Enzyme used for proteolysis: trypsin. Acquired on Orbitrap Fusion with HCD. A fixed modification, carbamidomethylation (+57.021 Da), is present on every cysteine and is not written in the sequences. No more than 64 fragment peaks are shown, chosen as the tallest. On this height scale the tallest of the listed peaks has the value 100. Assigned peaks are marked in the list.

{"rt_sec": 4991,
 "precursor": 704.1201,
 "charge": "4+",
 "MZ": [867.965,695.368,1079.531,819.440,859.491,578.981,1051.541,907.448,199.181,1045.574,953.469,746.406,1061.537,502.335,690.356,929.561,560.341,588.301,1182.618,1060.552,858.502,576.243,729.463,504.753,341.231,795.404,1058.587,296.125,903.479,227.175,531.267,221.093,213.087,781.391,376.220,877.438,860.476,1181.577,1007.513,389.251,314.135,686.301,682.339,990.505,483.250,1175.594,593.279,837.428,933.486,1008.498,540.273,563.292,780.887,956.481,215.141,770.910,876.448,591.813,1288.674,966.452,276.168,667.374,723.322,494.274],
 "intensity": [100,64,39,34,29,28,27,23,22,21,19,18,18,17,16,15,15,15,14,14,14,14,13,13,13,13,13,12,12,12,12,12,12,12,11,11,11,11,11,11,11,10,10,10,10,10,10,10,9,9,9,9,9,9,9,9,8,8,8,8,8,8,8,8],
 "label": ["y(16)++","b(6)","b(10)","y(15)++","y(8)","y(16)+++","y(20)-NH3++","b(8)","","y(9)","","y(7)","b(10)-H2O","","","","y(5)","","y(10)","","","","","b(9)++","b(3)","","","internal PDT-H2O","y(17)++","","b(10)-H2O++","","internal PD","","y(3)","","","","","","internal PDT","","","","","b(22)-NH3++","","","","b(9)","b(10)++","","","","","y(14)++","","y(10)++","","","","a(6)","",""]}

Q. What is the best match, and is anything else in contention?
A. AIRPPCPDTAPPSSALHWLADLATQK (confidence 0.99)

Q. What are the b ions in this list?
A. b3, b6, b8, b9 and b10.

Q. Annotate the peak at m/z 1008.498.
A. The signal at m/z 1008.498 is annotated b(9): the first 9 residues (AIRPPCPDT), charge 1+.